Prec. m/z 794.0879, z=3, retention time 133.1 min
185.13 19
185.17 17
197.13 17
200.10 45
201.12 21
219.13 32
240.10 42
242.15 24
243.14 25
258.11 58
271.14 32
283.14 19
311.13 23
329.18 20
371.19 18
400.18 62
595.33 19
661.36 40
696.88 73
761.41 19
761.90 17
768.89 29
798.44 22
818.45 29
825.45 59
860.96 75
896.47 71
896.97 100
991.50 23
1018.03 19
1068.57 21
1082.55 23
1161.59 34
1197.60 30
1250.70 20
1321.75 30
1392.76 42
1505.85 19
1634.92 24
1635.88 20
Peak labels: 219.13 -> y_2 +LS | 200.10 -> b_3 +AAG | 271.14 -> b_4 +A | 400.18 -> b_5 +E | 1197.60 -> b_12 | 768.89 -> b_15^2+ +PEL | 825.45 -> b_16^2+ +L | 860.96 -> b_17^2+ +A | 896.47 -> b_18^2+ +A | 201.12 -> y_2-H2O | 329.18 -> y_3-H2O | 1321.75 -> y_12-H2O | 240.10 -> internal GAE-H2O | 258.11 -> internal GAE | 371.19 -> internal IEQ | 896.97 -> b_18^2+ isotope
Best candidate: AAGAEPATC[Carbamidomethyl]VLRPELLAAIEQLS, probability 90%
PTMs: carbamidomethylation on C9; Molecular formula: C103H174N28O34S; Explained intensity: 54%; Cleavages seen: 9 of 22; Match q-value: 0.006; Neutral mass: 2379.242 Da; Order not fixed by the main ion series: A1-G3, P6-R12, P13-L15, I19-Q21, L22-S23

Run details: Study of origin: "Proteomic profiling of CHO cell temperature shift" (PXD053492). This sample is of Cricetulus griseus origin. Sample details: strain: CHO-K1 (monoclonal antibody producing); material: cells; medium: SFM-II; treatment: 37 °C (no shift). Digestion: trypsin. The instrument was Orbitrap Eclipse, and the fragmentation method was HCD.